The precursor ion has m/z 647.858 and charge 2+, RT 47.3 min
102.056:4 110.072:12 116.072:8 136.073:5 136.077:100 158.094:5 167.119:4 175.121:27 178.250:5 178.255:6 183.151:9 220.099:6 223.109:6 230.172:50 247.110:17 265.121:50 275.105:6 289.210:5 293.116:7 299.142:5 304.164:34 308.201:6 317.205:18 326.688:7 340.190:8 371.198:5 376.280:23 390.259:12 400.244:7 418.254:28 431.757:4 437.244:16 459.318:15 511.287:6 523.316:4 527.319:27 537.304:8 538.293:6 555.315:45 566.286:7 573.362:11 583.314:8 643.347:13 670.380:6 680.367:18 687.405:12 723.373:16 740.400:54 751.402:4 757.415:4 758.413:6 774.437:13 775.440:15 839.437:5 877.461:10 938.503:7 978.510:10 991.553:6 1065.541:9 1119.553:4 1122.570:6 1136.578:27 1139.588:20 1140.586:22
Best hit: [TMT6plex]-STHPPIEER, 99%
Modified residues: a TMT 6/10/11-plex tag on the N-terminus; Calculated monoisotopic mass: 1293.6880 Da; Intensity explained: 47%; Cleavages seen: 7 of 8; Source protein: Protease HtpX homolog (htpX, B8G2E4); Protein positions: 267-275; Specificity: one end was not made by the enzyme; Residues the ladder does not order: P5-I6
Peaks accounted for: immonium E = 102.056, immonium H = 110.072, y1-NH3+ = 158.094, y1+ = 175.121, cleaved tag = 230.172, a1+ = 289.210, y2+ = 304.164, internal PPI = 308.201, b1+ = 317.205, b4++ = 326.688, internal PIE = 340.190, a2+ = 390.259, b2-H2O+ = 400.244, b2+ = 418.254, b6++ = 431.757, internal PPIE = 437.244, a3+ = 527.319, b3-H2O+ = 537.304, b3+ = 555.315, internal PPIEE = 566.286, y5+ = 643.347, y6-NH3+ = 723.373, y6+ = 740.400, y7+ = 877.461, y8+ = 978.510, b7+ = 991.553

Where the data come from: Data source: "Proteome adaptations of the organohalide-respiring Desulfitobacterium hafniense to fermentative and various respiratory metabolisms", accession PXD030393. Source organism: Desulfitobacterium hafniense DCB-2. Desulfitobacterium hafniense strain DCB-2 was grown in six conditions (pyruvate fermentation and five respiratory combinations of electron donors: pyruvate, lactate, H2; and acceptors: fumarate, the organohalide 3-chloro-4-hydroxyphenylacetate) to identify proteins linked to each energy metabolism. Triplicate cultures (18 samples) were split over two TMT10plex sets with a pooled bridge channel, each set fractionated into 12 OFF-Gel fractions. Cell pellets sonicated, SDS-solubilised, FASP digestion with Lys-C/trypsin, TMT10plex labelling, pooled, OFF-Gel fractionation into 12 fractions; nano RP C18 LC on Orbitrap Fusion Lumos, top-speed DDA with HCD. Recorded for this sample: strain: DCB-2; material: cells; extract: OFF-Gel peptide fraction; fraction: 05. Proteins were cut into peptides with trypsin. Acquisition: HCD on Orbitrap Fusion Lumos.